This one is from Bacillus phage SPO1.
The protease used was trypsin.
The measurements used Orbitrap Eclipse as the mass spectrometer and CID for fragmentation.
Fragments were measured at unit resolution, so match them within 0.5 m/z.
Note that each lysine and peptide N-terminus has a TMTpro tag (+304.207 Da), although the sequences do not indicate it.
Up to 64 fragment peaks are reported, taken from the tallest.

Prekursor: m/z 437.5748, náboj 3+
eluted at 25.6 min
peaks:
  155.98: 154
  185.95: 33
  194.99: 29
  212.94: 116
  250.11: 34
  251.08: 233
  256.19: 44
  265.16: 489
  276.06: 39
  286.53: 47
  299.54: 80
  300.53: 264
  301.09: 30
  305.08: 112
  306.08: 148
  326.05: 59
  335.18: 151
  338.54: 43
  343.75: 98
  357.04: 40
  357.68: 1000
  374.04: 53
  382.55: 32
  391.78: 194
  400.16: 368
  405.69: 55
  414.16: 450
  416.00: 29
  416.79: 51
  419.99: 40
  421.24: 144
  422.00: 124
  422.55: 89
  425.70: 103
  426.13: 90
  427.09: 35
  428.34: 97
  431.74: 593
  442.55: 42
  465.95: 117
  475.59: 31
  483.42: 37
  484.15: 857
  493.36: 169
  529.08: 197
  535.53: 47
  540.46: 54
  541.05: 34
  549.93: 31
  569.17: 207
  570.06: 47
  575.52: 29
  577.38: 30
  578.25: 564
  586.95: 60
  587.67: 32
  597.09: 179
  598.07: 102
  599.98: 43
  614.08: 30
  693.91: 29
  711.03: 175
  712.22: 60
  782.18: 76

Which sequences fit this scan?
SHANIGTIGH
Match confidence: 99%

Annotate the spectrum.
155.98 = y1, 212.94 = y2, 326.05 = y3, 484.15 = y5, 597.09 = y6, 711.03 = y7, 782.18 = y8, 391.78 = y8²⁺, 529.08 = b2, 265.16 = b2²⁺, 300.53 = b3²⁺, 357.68 = b4²⁺, 414.16 = b5²⁺, 442.55 = b6²⁺, 493.36 = b7²⁺, 578.25 = b9²⁺, 569.17 = b9-H2O²⁺, 431.74 = parent-H2O³⁺, 712.22 = y7 isotope